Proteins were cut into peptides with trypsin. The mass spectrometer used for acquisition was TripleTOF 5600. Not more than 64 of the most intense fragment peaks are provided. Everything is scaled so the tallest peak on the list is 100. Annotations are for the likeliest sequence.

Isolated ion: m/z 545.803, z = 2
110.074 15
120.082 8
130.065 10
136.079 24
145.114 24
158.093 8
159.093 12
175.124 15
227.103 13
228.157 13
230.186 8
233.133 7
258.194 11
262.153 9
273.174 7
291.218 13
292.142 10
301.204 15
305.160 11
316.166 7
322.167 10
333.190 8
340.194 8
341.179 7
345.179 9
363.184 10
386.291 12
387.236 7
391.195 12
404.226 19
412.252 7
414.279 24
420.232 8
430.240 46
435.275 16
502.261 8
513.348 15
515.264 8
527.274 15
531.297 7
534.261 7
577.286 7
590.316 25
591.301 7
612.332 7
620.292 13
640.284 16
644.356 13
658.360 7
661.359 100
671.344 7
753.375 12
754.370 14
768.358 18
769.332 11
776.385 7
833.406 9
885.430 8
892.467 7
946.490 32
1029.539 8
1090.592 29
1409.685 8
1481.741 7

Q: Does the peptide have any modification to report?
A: Yes, it carries an iTRAQ 4-plex tag on the N-terminus.

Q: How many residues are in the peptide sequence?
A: Its length is 8 residues.

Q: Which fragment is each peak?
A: 435.275 is y3+ +LFR | 661.359 is y5+ +PE | 776.385 is y6+ +D | 833.406 is y7+ +G | 258.194 is b1+ +[iTRAQ4plex]-L | 430.240 is b3+ +GD | 158.093 is y1-NH3+ | 305.160 is y2-NH3+ | 1090.592 is prec+ | 120.082 is imm(F)

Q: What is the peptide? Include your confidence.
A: [iTRAQ4plex]-LGDPELFR [near certain]

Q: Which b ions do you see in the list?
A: b1 and b3.

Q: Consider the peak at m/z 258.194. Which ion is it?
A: m/z 258.194 is assigned as b1+, that is, the first residue (L), charge 1+.

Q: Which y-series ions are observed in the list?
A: y3, y5, y6 and y7.